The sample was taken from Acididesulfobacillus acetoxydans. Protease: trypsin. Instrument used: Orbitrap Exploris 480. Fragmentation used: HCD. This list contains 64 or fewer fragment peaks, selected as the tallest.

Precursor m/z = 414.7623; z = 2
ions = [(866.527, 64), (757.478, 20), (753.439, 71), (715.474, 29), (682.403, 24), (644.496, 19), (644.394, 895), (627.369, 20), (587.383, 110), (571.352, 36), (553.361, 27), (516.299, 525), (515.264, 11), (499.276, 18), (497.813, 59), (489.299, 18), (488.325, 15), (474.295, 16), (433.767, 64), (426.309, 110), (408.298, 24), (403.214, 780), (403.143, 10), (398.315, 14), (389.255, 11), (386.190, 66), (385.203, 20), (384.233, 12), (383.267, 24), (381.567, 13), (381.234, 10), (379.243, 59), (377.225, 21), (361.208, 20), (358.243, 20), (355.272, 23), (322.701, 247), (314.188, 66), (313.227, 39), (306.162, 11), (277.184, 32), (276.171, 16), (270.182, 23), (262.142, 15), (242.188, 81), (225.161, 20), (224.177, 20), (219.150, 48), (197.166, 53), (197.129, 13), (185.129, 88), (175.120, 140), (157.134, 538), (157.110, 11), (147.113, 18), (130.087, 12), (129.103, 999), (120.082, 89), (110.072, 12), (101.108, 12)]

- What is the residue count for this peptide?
  Peptide length = 7 residues.

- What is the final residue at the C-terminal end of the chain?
  Arginine, R.

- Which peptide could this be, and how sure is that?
  AIKIPMR
ID confidence: confident, 99%

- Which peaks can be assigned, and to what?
  175.120 = y(1) | 306.162 = y(2) | 403.214 = y(3) | 516.299 = y(4) | 644.394 = y(5) | 322.701 = y(5)++ | 757.478 = y(6) | 379.243 = y(6)++ | 185.129 = b(2) | 313.227 = b(3) | 426.309 = b(4) | 157.110 = y(1)-H2O | 385.203 = y(3)-H2O | 386.190 = y(3)-NH3 | 499.276 = y(4)-NH3 | 627.369 = y(5)-NH3 | 314.188 = y(5)-NH3++ | 408.298 = b(4)-H2O | 157.134 = a(2) | 398.315 = a(4) | 242.188 = internal IK | 355.272 = internal IKI | 101.108 = K immonium
Likely co-fragmented peptide: VFKLAEHLKR, 3+, precursor 414.26. Ions: 488.325 = b(4) | 553.361 = y(4) | 682.403 = y(5) | 753.439 = y(6) | 866.527 = y(7)